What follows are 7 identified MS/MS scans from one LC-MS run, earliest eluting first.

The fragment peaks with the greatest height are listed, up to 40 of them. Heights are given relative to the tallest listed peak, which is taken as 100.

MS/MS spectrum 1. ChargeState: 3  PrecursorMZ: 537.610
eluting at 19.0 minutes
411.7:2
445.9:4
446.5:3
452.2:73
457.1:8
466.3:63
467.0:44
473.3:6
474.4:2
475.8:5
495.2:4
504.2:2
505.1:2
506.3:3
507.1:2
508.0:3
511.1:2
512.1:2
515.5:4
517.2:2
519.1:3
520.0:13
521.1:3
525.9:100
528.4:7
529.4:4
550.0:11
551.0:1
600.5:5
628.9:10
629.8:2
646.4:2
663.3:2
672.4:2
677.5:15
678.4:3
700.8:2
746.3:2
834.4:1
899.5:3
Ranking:
#1 EGAPGTSVSVNPDKPR (prob. 90%)
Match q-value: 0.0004 | Protein: Selenoprotein H (CHLRE_02g120301v5, A0A2K3E3M3) | Taxon: Chlamydomonas reinhardtii | Order not fixed by the main ion series: E1-A3, G5-T6, S9-P12, D13-R16
Fragment annotation: 515.5 -> y4; 457.1 -> y8^2+; 506.3 -> y9^2+; 550.0 -> y10^2+; 628.9 -> y12^2+; 677.5 -> y13^2+; 452.2 -> y13^3+; 495.2 -> b6-H2O

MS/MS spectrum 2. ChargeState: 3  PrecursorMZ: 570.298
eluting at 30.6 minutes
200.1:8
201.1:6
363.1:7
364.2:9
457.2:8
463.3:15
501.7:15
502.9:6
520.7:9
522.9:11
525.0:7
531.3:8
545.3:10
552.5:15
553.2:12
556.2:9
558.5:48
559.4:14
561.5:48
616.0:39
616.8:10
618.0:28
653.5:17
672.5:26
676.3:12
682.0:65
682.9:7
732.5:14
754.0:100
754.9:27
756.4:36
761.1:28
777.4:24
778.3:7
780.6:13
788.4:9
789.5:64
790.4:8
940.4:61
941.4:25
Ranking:
#1 MGGTGAVPLHGSLATPSR (prob. 99%)
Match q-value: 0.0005 | Protein: protein disulfide-isomerase (CHLRE_07g328150v5, A8IHI1) | Taxon: Chlamydomonas reinhardtii | Order not fixed by the main ion series: V7-L9, G11-L13, A14-T15, P16-R18
Fragment annotation: 531.3 -> y5; 788.4 -> y8; 463.3 -> y9^2+; 618.0 -> y12^2+; 653.5 -> y13^2+; 682.0 -> y14^2+; 732.5 -> y15^2+; 761.1 -> y16^2+; 789.5 -> y17^2+; 676.3 -> b15^2+; 780.6 -> y17-H2O^2+; 457.2 -> b6-H2O; 556.2 -> b7-H2O

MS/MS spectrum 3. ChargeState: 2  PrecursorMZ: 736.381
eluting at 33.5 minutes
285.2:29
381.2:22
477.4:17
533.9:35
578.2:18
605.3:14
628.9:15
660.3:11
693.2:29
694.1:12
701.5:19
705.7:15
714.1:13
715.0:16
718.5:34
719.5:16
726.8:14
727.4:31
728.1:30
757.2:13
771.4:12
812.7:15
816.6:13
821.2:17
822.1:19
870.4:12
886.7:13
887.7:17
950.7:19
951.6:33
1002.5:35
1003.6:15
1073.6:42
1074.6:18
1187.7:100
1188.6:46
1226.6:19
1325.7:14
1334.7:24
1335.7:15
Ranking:
#1 HFNAGEDVTLAAVK (prob. 99%)
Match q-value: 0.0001 | Protein: Large ribosomal subunit protein uL15/eL18 domain-containing protein (CHLRE_14g612450v5, A0A2K3CXF2) | Taxon: Chlamydomonas reinhardtii | Order not fixed by the main ion series: G5-E6, T9-A12
Fragment annotation: 701.5 -> y7; 816.6 -> y8; 1002.5 -> y10; 1073.6 -> y11; 1187.7 -> y12; 1334.7 -> y13; 285.2 -> b2; 771.4 -> b7; 870.4 -> b8; 1226.6 -> b12; 1325.7 -> b13; 381.2 -> b3-H2O; 533.9 -> b10-H2O^2+; 727.4 -> precursor-H2O^2+; 1003.6 -> y10 iso1; 1074.6 -> y11 iso1; 1188.6 -> y12 iso1; 1335.7 -> y13 iso1

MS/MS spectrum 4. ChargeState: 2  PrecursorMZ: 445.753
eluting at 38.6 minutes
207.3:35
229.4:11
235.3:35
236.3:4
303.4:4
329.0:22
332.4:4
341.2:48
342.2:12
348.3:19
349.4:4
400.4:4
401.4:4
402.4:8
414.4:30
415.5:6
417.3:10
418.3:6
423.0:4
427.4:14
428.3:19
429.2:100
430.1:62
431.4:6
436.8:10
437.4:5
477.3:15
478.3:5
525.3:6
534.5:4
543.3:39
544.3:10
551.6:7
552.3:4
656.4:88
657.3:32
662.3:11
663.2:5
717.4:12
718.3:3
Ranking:
#1 SFLEGKPL (prob. 99%)
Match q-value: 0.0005 | Protein: Carboxypeptidase (CHLRE_09g414800v5, A0A2K3DFV8) | Taxon: Chlamydomonas reinhardtii | Order not fixed by the main ion series: P7-L8
Fragment annotation: 229.4 -> y2; 414.4 -> y4; 543.3 -> y5; 656.4 -> y6; 329.0 -> y6^2+; 402.4 -> y7^2+; 235.3 -> b2; 348.3 -> b3; 477.3 -> b4; 534.5 -> b5; 662.3 -> b6; 525.3 -> y5-H2O; 207.3 -> a2; 436.8 -> precursor-H2O^2+; 415.5 -> y4 iso1; 478.3 -> b4 iso1; 544.3 -> y5 iso1; 657.3 -> y6 iso1; 663.2 -> b6 iso1

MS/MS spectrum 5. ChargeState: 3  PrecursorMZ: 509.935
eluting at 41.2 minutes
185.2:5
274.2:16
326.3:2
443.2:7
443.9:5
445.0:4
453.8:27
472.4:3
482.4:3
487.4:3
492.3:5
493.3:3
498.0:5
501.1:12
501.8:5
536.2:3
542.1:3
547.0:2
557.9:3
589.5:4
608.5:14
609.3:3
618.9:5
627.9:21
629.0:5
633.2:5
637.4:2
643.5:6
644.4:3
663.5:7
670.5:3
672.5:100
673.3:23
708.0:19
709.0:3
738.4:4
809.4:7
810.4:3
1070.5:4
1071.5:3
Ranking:
#1 LAGATNDVHIFDVR (prob. 99%)
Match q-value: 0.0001 | Protein: Serine/threonine-protein phosphatase (CHLRE_01g050850v5, A0A2K3E839) | Taxon: Chlamydomonas reinhardtii | Order not fixed by the main ion series: G3-A4, V8-I10, F11-D12, V13-R14
Fragment annotation: 274.2 -> y2; 536.2 -> y4; 501.1 -> y8^2+; 557.9 -> y9^2+; 608.5 -> y10^2+; 672.5 -> y12^2+; 708.0 -> y13^2+; 185.2 -> b2; 643.5 -> b7; 627.9 -> b12^2+; 644.4 -> b7 iso1

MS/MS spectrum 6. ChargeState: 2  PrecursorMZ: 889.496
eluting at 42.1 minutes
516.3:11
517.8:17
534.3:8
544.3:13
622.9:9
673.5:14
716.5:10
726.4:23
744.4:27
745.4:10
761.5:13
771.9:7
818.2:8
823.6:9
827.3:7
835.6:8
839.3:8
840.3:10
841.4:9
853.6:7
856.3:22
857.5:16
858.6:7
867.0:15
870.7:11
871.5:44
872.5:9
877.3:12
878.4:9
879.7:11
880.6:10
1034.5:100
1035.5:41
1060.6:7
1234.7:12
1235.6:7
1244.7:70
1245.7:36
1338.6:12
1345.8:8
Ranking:
#1 VLGYTPLPPPAQPGTAAK (prob. 90%)
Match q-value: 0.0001 | Protein: GYF domain-containing protein (CHLRE_09g396326v5, A0A2K3DEK7) | Taxon: Chlamydomonas reinhardtii | Order not fixed by the main ion series: V1-Y4, P6-L7, P9-Q12, P13-K18
Fragment annotation: 544.3 -> y6; 1034.5 -> y11; 517.8 -> y11^2+; 1244.7 -> y13; 622.9 -> y13^2+; 1345.8 -> y14; 673.5 -> y14^2+; 534.3 -> b5; 744.4 -> b7; 841.4 -> b8; 1234.7 -> b12; 516.3 -> b5-H2O; 716.5 -> a7; 726.4 -> b7-H2O or y8-NH3; 840.3 -> y9 or y17^2+; 745.4 -> b7 iso1; 1235.6 -> b12 iso1; 1245.7 -> y13 iso1

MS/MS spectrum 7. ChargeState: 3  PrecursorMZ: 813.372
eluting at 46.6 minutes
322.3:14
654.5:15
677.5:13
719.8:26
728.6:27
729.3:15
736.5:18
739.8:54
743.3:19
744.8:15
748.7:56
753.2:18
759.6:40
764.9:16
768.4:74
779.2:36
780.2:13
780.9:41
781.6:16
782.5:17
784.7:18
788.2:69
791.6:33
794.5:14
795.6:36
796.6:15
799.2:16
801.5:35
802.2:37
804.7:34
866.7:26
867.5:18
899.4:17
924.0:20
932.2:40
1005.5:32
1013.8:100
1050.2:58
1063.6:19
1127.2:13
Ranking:
#1 QGGAVYMLNGNHESLNVC(cam)GDFR (prob. 90%)
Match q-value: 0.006 | Protein: Calcineurin-like phosphoesterase domain-containing protein (CHLRE_03g185200v5, A8IRJ2) | Taxon: Chlamydomonas reinhardtii | Order not fixed by the main ion series: Q1-G2, G3-V5, L8-V17, C18-D20, F21-R22
Fragment annotation: 322.3 -> y2; 654.5 -> y5; 866.7 -> y15^2+; 932.2 -> y16^2+; 1013.8 -> y17^2+; 1127.2 -> y20^2+; 677.5 -> b13-H2O^2+; 753.2 -> y6 or y13^2+

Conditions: This one is from Chlamydomonas reinhardtii. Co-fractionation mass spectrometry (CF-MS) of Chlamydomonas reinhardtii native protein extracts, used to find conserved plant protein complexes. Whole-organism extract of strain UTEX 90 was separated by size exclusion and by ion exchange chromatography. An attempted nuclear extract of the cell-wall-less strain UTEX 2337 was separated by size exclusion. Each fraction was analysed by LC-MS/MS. Sample details: run type: fraction series; material: whole cells; fraction: 50. The protein sample was treated with trypsin for digestion. The spectra were recorded with CID fragmentation. MS2 resolution: low (0.5 m/z tolerance).